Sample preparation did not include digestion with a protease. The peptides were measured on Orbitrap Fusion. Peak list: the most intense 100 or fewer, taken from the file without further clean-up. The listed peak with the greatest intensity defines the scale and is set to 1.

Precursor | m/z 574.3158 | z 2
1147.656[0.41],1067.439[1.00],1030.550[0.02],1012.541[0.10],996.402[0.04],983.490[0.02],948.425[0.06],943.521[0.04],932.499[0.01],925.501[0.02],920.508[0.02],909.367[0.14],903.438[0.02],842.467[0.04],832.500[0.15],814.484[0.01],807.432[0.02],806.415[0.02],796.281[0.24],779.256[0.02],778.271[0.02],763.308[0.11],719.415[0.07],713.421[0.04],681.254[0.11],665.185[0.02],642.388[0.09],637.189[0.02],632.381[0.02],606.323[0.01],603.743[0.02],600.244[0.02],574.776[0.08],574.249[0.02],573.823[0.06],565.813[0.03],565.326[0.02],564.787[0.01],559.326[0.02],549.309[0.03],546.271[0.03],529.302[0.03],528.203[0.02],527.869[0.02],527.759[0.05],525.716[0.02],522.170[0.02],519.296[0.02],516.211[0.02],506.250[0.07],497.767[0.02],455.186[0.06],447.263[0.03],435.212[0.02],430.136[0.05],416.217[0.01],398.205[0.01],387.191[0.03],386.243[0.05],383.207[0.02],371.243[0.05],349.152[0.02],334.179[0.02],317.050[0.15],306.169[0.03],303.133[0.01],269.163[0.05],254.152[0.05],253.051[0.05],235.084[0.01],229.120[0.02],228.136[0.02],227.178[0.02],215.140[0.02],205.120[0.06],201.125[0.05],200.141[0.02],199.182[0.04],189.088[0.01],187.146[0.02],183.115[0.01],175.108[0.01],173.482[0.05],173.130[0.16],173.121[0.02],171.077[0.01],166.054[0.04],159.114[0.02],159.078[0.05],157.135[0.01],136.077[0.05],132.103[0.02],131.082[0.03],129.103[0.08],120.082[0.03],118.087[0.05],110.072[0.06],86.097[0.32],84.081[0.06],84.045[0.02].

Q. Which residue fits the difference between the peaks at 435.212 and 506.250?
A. The gap is 71.038, which matches alanine (A), residue mass 71.037.

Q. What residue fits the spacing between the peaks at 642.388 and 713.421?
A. gap=71.033; residue=alanine (A); residue mass=71.037

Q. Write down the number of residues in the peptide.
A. Its length is 11 residues.

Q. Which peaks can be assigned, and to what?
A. y1+ +V = 118.09, y2+ +S = 205.12, y3+ +T = 306.17, y4+ +E = 435.21, y5+ +A = 506.25, b2+ +IL = 227.18, b5+ +STN = 529.30, b6+ +I = 642.39, b7+ +A = 713.42, b8+ +E = 842.47, b9+ +T = 943.52, b10+ +S = 1030.55, b9-H2O+ = 925.50, b10-H2O+ = 1012.54, a2+ = 199.18, Imm-E-H2O = 84.05, Imm-L/I = 86.10

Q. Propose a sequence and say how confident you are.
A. ILSTNIAETSV
Probability correct: 99%
Other candidates: n/a

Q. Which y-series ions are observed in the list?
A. y1, y2, y3, y4 and y5.

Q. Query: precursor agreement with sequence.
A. The computed m/z is 574.3139; the error is therefore +3.3 ppm.

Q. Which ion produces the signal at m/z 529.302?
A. m/z 529.302 is b5+: the first 5 residues (ILSTN), charge 1+.

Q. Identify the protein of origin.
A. Probable ATP-dependent RNA helicase DHX34 (DHX34, Q14147), residues 437 to 447.